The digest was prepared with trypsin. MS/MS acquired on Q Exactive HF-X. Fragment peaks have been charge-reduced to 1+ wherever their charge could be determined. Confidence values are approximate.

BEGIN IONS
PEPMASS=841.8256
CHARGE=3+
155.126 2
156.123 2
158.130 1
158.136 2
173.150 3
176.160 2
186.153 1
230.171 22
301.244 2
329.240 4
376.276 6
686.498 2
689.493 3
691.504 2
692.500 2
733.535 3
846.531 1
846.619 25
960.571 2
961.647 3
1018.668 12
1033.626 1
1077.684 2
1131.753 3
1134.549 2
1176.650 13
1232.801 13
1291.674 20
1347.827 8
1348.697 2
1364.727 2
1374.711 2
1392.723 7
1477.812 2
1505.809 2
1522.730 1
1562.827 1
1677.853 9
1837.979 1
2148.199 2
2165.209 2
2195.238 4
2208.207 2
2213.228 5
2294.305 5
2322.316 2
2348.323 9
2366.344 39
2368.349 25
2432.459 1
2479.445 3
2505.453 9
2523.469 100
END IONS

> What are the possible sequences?
- [TMT6plex]-VK[TMT6plex]C[Carbamidomethyl]NTDDTIGDLK[TMT6plex]K[TMT6plex]	high

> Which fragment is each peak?
intact tag at 230.171 | a1 at 301.244 | b1 at 329.240 | y1 at 376.276 | b2 at 686.498 | y2 at 733.535 | b3 at 846.531 | y3 at 846.619 | b4 at 960.571 | y4 at 961.647 | y5 at 1018.668 | y6 at 1131.753 | b6 at 1176.650 | y7 at 1232.801 | b7 at 1291.674 | y8 at 1347.827 | a8 at 1364.727 | b8-H2O at 1374.711 | b8 at 1392.723 | a9 at 1477.812 | b9 at 1505.809 | b10 at 1562.827 | b11 at 1677.853 | y12 at 1837.979 | b13 at 2148.199 | y13 at 2195.238 | precursor at 2523.469

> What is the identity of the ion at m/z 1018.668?
m/z: 1018.668 | Ion: y5 | Description: the last 5 residues (GDLKK), charge 1+

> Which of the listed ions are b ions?
b1, b2, b3, b4, b6, b7, b8, b9, b10, b11 and b13.